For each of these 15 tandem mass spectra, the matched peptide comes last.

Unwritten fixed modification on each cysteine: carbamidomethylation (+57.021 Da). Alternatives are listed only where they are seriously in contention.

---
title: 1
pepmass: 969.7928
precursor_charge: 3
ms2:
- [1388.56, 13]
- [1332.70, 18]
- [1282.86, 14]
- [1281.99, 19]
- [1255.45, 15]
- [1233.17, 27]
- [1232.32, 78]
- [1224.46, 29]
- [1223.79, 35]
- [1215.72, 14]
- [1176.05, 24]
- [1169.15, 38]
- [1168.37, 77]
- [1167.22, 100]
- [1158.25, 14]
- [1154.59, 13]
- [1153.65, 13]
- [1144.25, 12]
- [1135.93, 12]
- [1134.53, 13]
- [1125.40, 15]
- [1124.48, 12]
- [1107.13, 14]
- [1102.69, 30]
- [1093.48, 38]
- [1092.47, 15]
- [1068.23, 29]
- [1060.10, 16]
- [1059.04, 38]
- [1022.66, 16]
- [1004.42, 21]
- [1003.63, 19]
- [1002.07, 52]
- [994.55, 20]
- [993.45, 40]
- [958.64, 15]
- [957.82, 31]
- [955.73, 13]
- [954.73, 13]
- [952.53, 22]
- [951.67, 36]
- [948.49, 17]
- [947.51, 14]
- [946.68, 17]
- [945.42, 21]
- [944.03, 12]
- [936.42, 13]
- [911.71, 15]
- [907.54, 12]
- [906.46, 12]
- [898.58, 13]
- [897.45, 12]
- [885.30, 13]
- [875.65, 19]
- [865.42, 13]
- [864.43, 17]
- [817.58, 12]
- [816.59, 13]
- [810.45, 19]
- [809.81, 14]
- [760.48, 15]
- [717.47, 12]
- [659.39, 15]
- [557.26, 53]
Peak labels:
717.47: y6
864.43: y7 +F
993.45: y8 +E
1092.47: y9 +V
1255.45: y10 +Y
875.65: y15²⁺
946.68: y17²⁺ +AA
1004.42: y18²⁺ +D
1068.23: y19²⁺ +Q
1124.48: y20²⁺ +L
1232.32: y22²⁺ +QS
1281.99: y23²⁺ +V
659.39: b6
957.82: b18²⁺
994.55: y8 isotope
First choice: ENTVQSLQDAANHGADYVEFDVQLSR via the M+1 peak
Assignment confidence: 0.90
Observed mass: 2906.357 Da (M+1 peak)

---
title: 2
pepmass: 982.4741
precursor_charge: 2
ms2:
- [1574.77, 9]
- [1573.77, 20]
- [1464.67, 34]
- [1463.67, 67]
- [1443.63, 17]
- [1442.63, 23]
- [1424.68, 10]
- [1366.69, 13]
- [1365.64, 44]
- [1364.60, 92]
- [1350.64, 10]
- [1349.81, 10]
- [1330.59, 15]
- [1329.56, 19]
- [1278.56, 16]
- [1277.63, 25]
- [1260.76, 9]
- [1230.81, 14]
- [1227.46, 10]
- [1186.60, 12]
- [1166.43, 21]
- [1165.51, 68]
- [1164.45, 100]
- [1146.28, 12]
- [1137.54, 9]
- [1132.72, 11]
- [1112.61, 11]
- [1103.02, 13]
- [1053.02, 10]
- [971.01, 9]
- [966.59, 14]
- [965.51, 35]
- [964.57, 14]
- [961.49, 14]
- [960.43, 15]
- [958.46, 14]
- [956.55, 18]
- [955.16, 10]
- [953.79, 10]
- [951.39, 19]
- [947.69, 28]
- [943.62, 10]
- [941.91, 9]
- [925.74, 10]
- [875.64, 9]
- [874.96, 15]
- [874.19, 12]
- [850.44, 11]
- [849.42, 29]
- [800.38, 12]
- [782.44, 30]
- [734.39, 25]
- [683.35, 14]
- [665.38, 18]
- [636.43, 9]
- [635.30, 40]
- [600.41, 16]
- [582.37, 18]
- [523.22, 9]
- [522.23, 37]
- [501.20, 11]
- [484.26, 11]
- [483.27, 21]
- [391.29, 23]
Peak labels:
391.29: y3 +SER
522.23: y4 +M
635.30: y5 +L
734.39: y6 +V
849.42: y7 +D
1164.45: y9 +WE
1277.63: y10 +L
1364.60: y11 +S
1463.67: y12 +V
501.20: b5
600.41: b6 +V
800.38: b8 +SL
1329.56: b12
1442.63: b13 +L
1573.77: b14 +M
960.43: y8-H2O
483.27: b5-H2O
582.37: b6-H2O
782.44: b8-H2O
1424.68: b13-H2O
958.46: a9
523.22: y4 isotope
636.43: y5 isotope
850.44: y7 isotope
1165.51: y9 isotope
1278.56: y10 isotope
1330.59: b12 isotope
1365.64: y11 isotope
1443.63: b13 isotope
1464.67: y12 isotope
1574.77: b14 isotope
First choice: DGQTVVSLWEDVLMSER
Assignment confidence: 0.99
Observed mass: 1962.934 Da

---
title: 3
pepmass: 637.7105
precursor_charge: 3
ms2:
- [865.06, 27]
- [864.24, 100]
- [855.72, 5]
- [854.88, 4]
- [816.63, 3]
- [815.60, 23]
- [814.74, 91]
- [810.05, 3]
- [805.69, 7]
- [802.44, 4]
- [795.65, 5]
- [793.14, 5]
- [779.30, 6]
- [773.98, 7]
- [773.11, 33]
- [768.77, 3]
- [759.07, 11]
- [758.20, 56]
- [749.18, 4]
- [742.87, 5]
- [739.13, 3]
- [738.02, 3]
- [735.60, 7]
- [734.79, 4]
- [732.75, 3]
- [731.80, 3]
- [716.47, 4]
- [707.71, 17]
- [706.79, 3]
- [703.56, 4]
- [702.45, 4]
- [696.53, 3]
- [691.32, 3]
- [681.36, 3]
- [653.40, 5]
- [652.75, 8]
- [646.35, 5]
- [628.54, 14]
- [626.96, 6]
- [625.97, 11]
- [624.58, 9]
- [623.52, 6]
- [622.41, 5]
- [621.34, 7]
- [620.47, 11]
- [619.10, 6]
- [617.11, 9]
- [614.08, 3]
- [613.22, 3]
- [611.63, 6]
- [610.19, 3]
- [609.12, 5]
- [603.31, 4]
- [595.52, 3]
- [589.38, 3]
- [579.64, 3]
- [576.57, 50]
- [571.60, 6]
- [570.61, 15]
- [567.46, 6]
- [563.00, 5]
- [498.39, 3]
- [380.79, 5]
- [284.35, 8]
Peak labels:
707.71: y12²⁺
758.20: y13²⁺ +T
814.74: y14²⁺ +L
864.24: y15²⁺ +V
284.35: b3 +ALV
498.39: b5 +LT
570.61: y15-H2O³⁺
576.57: b11²⁺ or y15³⁺
First choice: ALVLTNELLALLPHHTR
Assignment confidence: 0.90
Observed mass: 1910.110 Da

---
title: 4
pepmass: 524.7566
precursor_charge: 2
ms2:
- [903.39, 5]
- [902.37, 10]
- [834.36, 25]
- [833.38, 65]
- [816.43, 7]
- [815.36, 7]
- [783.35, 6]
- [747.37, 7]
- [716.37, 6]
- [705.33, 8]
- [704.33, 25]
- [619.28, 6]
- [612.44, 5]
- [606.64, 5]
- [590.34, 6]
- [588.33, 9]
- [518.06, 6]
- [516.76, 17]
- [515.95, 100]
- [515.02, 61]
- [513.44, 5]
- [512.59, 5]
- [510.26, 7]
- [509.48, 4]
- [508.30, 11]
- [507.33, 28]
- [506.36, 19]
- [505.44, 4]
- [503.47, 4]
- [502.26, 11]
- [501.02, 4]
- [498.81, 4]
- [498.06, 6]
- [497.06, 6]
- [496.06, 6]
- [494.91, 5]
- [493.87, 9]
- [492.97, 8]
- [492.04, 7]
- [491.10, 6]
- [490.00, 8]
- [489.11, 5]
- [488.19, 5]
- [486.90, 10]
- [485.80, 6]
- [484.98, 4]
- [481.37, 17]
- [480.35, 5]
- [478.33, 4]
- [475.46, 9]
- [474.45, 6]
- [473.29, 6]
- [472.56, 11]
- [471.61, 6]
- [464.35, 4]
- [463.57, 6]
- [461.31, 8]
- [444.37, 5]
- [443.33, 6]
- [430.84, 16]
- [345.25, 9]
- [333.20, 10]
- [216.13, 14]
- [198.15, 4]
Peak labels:
333.20: y2 +WK
461.31: y3 +Q
590.34: y4 +E
704.33: y5 +N
833.38: y6 +E
481.37: y7²⁺ +K
216.13: b2 +SK
345.25: b3 +E
588.33: b5 +NE
716.37: b6 +Q
902.37: b7 +W
815.36: y6-H2O
198.15: b2-H2O
515.95: p-H2O²⁺
705.33: y5 isotope
834.36: y6 isotope
903.39: b7 isotope
First choice: SKENEQWK
Assignment confidence: 0.99
Observed mass: 1047.499 Da

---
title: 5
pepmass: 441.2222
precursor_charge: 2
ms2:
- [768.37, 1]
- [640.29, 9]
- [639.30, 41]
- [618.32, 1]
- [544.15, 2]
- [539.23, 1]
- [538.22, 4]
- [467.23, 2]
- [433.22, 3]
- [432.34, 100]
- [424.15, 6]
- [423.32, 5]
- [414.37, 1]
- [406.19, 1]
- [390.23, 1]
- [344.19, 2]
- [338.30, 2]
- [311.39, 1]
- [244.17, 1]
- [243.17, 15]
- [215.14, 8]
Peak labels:
338.30: y2 +YR
467.23: y3 +E
538.22: y4 +A
639.30: y5 +T
243.17: b2 +LE
344.19: b3 +T
215.14: a2
432.34: p-H2O²⁺
539.23: y4 isotope
640.29: y5 isotope
First choice: LETAEYR
Assignment confidence: 0.99
Observed mass: 880.430 Da

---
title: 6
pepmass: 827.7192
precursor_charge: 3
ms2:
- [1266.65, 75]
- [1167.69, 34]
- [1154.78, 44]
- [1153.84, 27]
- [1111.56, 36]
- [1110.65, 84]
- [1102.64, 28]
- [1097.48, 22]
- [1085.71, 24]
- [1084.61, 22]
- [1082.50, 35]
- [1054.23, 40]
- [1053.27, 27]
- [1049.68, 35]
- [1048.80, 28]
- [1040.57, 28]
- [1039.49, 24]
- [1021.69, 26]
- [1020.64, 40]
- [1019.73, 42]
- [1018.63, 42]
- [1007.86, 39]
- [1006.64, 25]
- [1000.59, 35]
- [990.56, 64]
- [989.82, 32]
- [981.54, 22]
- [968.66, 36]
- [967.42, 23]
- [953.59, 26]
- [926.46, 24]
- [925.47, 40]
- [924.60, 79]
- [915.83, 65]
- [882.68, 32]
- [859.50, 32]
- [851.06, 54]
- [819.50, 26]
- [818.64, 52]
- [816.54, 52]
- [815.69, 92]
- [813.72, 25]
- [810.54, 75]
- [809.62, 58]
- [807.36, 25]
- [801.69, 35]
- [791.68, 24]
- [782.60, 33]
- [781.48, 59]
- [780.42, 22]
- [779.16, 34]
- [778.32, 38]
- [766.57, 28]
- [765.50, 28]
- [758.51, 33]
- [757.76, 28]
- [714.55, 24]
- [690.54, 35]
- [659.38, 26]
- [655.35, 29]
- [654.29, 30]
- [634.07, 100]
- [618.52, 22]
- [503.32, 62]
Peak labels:
503.32: y5
781.48: y7 +FM
967.42: y8 +W
1082.50: y9 +D
953.59: y16²⁺
1053.27: y18²⁺ +AK
1102.64: y19²⁺ +V
757.76: b13²⁺
851.06: b14²⁺ +W
924.60: b15²⁺ +F
989.82: b16²⁺ +M
1018.63: b17²⁺ +G
1054.23: b18²⁺ +A
1110.65: b19²⁺ +L
782.60: y7 isotope
First choice: NYVAKEDSLESYDWFMGALSR
Assignment confidence: 0.99
Observed mass: 2480.136 Da

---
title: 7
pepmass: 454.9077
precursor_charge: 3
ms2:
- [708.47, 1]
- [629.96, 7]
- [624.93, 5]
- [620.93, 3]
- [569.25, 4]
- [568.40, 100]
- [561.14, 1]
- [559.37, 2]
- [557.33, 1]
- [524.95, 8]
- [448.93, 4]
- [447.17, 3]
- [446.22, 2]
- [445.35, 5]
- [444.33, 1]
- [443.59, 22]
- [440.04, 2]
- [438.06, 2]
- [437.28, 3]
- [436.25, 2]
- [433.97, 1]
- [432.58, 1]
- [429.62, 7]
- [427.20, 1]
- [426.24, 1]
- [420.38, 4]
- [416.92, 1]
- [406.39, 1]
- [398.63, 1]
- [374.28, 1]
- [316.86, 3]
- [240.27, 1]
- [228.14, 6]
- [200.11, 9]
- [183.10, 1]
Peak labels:
316.86: y5²⁺
524.95: y8²⁺ +WDD
568.40: y9²⁺ +S
624.93: y10²⁺ +L
228.14: b2 +NL
200.11: a2
First choice: NLSWDDLLMKK
Assignment confidence: 0.99
Observed mass: 1361.701 Da

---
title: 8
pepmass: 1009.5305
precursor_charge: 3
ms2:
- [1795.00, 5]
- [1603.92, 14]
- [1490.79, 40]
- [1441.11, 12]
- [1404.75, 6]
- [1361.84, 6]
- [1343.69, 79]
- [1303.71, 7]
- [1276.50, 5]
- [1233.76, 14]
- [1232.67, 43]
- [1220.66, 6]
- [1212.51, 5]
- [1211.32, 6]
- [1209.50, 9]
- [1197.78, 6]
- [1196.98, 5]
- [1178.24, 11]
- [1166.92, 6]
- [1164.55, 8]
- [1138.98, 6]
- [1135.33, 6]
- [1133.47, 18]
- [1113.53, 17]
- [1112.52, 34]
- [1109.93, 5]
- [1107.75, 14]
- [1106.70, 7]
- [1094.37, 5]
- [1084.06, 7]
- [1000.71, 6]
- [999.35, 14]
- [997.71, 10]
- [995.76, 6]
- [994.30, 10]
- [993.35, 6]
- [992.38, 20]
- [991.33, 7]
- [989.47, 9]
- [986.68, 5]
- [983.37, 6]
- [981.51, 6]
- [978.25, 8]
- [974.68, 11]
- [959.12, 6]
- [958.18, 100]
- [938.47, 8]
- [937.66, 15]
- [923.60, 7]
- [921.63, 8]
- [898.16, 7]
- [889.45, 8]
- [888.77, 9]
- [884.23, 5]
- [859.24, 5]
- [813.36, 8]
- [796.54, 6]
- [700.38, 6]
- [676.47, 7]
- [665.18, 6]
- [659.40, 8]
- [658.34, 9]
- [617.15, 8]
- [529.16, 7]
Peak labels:
921.63: y9
1232.67: y12 +PDV
1303.71: y13 +A
1404.75: y14 +T
958.18: y20²⁺
1107.75: y22²⁺ +WI
700.38: b7
813.36: b8 +L
999.35: b9 +W
1112.52: b10 +I
1209.50: b11 +P
1795.00: b18
898.16: b18²⁺
1441.11: b29²⁺
981.51: b9-H2O
888.77: b18-H2O²⁺
937.66: b19-H2O²⁺
1113.53: b10 isotope
1233.76: y12 isotope
First choice: VDDLEGALWIPGDGALTAPDVALTFASLAK
Assignment confidence: 0.90
Observed mass: 3025.570 Da

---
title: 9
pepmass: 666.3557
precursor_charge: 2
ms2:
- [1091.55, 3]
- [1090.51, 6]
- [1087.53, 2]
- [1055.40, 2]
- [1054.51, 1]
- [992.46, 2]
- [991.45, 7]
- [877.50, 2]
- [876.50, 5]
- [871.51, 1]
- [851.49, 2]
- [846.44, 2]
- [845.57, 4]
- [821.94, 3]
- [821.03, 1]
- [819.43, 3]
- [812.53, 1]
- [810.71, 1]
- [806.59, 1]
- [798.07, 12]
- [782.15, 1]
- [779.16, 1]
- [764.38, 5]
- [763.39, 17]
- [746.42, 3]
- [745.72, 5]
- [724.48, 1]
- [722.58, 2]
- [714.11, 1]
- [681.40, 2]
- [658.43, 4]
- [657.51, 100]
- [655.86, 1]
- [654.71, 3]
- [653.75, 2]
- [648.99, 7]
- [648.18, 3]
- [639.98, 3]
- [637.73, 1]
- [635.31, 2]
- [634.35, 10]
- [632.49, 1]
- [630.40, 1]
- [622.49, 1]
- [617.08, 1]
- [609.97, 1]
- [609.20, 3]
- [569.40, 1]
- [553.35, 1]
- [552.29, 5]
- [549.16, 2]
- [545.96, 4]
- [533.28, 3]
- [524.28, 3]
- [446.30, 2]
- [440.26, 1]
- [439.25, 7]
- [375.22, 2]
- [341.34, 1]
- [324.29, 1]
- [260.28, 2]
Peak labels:
533.28: y5
634.35: y6 +T
763.39: y7 +E
876.50: y8 +I
991.45: y9 +D
1090.51: y10 +V
545.96: y10²⁺
746.42: y7-NH3
439.25: b4-NH3
552.29: b5-NH3
657.51: p-H2O²⁺
440.26: b4-NH3 isotope
553.35: b5-NH3 isotope
635.31: y6 isotope
764.38: y7 isotope
877.50: y8 isotope
992.46: y9 isotope
1091.55: y10 isotope
First choice: QIVDIETSADIK
Assignment confidence: 0.99
Observed mass: 1330.697 Da

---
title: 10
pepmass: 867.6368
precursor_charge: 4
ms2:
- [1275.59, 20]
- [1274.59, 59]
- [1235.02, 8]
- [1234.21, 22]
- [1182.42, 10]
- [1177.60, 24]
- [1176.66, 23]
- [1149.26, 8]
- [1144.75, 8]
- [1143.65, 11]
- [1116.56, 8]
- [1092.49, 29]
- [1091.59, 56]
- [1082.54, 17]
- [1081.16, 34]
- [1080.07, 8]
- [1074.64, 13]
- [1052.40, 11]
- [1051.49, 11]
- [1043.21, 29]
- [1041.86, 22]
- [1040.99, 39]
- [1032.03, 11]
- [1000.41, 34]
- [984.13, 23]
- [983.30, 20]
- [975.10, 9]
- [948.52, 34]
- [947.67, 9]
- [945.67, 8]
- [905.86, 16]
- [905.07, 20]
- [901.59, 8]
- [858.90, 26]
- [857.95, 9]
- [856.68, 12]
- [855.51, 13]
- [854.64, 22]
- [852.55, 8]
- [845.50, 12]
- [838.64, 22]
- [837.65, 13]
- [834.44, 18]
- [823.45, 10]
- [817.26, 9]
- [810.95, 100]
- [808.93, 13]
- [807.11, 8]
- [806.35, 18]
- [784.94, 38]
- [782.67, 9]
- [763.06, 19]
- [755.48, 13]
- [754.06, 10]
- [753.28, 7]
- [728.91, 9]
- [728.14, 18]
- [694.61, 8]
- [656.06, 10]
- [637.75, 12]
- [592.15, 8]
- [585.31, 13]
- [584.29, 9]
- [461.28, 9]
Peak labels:
1051.49: y10
1182.42: y11 +M
592.15: y11²⁺
808.93: y14²⁺ +HCH
983.30: y17²⁺ +AYD
1040.99: y18²⁺ +D
1091.59: y19²⁺ +T
1176.66: y21²⁺ +GL
784.94: y21³⁺
1234.21: y22²⁺ +D
1000.41: y27³⁺
585.31: b5
755.48: b7 +GI
854.64: b8 +V
1116.56: b10 +FD
1143.65: b20²⁺
855.51: b8 isotope
First choice: VELKDGIVFDGLTDAYDHCHMGNCAENTASK
Assignment confidence: 0.99
Observed mass: 3466.518 Da

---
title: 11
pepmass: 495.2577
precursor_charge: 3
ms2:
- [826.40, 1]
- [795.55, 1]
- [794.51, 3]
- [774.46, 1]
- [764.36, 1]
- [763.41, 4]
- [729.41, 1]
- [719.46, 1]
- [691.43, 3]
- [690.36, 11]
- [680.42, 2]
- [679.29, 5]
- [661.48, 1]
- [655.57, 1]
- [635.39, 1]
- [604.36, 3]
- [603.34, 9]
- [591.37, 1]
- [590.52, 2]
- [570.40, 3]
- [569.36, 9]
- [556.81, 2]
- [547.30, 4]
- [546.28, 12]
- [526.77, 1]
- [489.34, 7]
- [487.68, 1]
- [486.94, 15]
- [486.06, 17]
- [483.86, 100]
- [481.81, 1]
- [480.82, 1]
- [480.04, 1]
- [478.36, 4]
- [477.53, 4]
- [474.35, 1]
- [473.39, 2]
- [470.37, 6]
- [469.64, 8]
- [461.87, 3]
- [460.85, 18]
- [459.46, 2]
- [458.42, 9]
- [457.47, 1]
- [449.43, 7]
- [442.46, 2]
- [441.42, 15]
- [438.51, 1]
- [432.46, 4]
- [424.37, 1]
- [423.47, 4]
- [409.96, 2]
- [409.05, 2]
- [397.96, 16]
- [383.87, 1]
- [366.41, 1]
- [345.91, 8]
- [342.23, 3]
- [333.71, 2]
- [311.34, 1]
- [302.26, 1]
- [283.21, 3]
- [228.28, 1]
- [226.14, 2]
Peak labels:
546.28: y5
603.34: y6 +G
690.36: y7 +S
345.91: y7²⁺
409.96: y8²⁺ +Q
458.42: y9²⁺ +P
569.36: b5
794.51: b7 +PQ
397.96: b7²⁺
441.42: b8²⁺ +S
460.85: b9-H2O²⁺
547.30: y5 isotope
570.40: b5 isotope
604.36: y6 isotope
691.43: y7 isotope
795.55: b7 isotope
First choice: VRIEAPQSGGGQER
Assignment confidence: 0.99
Observed mass: 1482.751 Da

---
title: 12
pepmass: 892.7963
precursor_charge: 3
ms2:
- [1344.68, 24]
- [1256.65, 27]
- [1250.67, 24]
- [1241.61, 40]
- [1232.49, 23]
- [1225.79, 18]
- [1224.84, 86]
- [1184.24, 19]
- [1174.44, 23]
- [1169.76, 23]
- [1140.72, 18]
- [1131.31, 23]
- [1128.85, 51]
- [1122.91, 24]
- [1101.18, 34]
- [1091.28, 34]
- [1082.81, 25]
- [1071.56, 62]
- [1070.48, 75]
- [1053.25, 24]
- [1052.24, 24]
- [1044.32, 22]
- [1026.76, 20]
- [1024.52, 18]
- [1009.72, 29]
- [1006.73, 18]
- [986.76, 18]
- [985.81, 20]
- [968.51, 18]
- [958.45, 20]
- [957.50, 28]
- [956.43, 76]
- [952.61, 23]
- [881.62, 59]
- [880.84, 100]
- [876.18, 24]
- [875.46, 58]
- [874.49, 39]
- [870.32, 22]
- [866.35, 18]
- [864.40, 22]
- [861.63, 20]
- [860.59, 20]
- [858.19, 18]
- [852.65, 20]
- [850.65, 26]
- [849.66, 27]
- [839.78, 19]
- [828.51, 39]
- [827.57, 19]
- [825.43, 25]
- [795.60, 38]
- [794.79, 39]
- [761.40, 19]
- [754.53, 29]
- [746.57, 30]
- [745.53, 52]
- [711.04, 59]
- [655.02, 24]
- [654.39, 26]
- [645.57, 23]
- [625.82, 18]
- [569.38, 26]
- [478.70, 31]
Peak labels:
956.43: y8
478.70: y8²⁺
1070.48: y9 +N
1169.76: y10 +V
1256.65: y11 +S
1024.52: b10
1250.67: b12 +LL
625.82: b12²⁺
654.39: b13²⁺ +G
711.04: b14²⁺ +L
754.53: b15²⁺ +S
645.57: b13-H2O²⁺
745.53: y6 or b15-H2O²⁺
957.50: y8 isotope
1071.56: y9 isotope
First choice: QTGGNDPLLQLLGLSVNPNAQNQER
Assignment confidence: 0.90
Observed mass: 2675.367 Da

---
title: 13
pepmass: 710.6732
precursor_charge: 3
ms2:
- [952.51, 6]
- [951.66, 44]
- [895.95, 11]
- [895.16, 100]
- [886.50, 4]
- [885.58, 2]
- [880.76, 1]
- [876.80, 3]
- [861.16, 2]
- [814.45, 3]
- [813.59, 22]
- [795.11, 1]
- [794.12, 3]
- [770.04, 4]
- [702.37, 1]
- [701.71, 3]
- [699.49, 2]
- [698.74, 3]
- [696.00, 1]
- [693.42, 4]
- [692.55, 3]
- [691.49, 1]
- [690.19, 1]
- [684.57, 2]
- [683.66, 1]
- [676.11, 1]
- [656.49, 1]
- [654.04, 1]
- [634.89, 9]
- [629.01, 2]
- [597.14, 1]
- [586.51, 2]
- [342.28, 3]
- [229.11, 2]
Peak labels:
770.04: y13²⁺
813.59: y14²⁺ +S
895.16: y15²⁺ +Y
951.66: y16²⁺ +I
634.89: y16³⁺
229.11: b2 +DL
342.28: b3 +I
First choice: DLIYSNLDATLSYDDFHK
Assignment confidence: 0.90
Observed mass: 2128.998 Da

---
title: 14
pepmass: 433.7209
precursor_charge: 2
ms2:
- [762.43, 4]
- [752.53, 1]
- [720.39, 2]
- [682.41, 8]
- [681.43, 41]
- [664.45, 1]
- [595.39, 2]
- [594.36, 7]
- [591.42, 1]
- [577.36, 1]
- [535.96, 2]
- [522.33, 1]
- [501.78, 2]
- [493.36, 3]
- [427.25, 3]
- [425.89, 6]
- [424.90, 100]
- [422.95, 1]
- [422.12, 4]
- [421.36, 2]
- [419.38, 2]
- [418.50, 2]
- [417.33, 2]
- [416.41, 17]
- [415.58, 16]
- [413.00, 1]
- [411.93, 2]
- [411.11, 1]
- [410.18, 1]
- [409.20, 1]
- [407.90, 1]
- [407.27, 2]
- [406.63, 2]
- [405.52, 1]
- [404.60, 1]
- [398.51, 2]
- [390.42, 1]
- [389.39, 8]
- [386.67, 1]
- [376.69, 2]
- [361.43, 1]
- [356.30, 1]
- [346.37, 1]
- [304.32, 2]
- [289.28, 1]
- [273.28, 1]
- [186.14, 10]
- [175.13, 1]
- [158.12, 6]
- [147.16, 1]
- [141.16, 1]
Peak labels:
493.36: y4
594.36: y5 +T
681.43: y6 +S
186.14: b2 +NA
158.12: a2
424.90: p-H2O²⁺
595.39: y5 isotope
682.41: y6 isotope
First choice: NASTFAQK
Assignment confidence: 0.99
Protein match: Peroxisomal membrane protein PEX16 (A0A8W8NBN0); Observed mass: 865.427 Da

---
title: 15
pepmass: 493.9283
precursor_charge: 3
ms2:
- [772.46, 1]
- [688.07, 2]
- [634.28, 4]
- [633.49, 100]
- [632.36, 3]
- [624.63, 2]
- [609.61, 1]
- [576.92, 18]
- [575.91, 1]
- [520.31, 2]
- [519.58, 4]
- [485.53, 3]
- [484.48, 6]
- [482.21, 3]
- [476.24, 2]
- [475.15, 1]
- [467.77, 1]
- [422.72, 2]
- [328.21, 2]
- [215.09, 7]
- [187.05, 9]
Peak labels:
484.48: y7²⁺
519.58: y8²⁺ +A
576.92: y9²⁺ +N
633.49: y10²⁺ +L
422.72: y10³⁺
215.09: b2 +DV
187.05: a2
First choice: DVLNALEYLHHR
Assignment confidence: 0.90
Observed mass: 1478.763 Da

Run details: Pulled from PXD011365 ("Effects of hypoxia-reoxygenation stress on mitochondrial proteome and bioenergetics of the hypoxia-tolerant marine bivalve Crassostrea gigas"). Sample source (organism): Magallana gigas. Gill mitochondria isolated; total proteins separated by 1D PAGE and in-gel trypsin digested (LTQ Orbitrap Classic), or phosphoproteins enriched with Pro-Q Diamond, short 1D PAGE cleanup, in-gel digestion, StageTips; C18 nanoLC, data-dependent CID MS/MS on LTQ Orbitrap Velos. Protein digestion was performed with trypsin. Fragment tolerance: 0.5 m/z.